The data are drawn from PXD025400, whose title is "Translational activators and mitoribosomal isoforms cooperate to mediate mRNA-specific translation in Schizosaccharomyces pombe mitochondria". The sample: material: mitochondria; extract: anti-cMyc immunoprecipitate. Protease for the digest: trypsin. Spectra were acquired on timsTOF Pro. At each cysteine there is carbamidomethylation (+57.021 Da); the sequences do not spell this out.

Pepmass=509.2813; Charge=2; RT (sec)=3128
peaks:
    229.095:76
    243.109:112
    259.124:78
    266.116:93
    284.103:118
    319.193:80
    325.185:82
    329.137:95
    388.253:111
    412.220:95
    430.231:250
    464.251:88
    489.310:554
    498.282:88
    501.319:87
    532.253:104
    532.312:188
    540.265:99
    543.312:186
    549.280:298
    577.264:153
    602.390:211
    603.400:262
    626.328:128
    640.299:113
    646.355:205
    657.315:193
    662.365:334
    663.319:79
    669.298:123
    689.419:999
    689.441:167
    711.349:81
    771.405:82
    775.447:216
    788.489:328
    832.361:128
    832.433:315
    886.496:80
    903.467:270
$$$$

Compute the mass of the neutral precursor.
1016.548 Da; that is (m/z − 1.00728) times 2.

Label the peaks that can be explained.
388.253 y3 +QIK, 489.310 y4 +T, 602.390 y5 +L, 689.419 y6 +S, 788.489 y7 +V, 430.231 internal SLTQ

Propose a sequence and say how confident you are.
DNVSLTQIK 0.99
Looks chimeric with: LAWNNVTAK (2+), giving 532.312 y5, 646.355 y6, 832.433 y7, 903.467 y8